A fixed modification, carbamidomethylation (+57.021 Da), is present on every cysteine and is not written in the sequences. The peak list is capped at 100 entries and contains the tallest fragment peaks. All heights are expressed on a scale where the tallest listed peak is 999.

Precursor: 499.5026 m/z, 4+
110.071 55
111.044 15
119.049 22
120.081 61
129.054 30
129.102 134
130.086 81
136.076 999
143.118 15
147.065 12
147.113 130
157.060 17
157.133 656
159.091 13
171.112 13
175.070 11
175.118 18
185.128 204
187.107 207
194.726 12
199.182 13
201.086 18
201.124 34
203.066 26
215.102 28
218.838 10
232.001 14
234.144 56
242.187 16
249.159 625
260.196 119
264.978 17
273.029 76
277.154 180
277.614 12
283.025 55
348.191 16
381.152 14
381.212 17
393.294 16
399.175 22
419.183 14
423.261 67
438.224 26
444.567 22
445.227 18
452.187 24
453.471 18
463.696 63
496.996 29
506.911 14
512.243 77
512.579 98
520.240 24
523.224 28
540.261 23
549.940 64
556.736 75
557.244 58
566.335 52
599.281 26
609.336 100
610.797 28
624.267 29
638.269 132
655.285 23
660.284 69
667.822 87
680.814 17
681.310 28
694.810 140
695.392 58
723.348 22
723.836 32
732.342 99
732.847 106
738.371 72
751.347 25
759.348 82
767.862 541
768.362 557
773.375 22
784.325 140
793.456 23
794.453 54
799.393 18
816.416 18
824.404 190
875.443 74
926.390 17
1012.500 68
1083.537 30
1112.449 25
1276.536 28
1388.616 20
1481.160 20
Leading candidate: ALYLAENHAHHEWYLK, probability 0.99
Precursor mass error: +0.7 ppm; Explained intensity: 71%; Cleavages seen: 13 of 15; From protein: Vacuolar protein sorting-associated protein 11 homolog (VPS11, Q9H270); Observed mass: 1993.981 Da; Residues the ladder does not order: A1-L2, H11-E12
Marked peaks: 147.113 (y1), 260.196 (y2), 423.261 (y3), 609.336 (y4), 875.443 (y6), 438.224 (y6 2+), 1012.500 (y7), 1083.537 (y8), 610.797 (y9 2+), 667.822 (y10 2+), 732.342 (y11 2+), 767.862 (y12 2+), 512.243 (y12 3+), 824.404 (y13 2+), 549.940 (y13 3+), 453.471 (y14 4+), 185.128 (b2), 348.191 (b3), 129.102 (y1-H2O), 130.086 (y1-NH3), 242.187 (y2-H2O), 723.836 (y11-NH3 2+), 759.348 (y12-NH3 2+), 157.133 (a2), 201.086 (int. AE), 249.159 (int. LY-CO), 277.154 (int. LY), 381.152 (int. ENH), 452.187 (int. AENH), 110.071 (imm. H), 136.076 (imm. Y), 159.091 (imm. W), 512.579 (y12 3+ M+1), 732.847 (y11 2+ M+1), 768.362 (y12 2+ M+1)

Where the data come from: The sample originates from Homo sapiens. Fragmentation was carried out by HCD.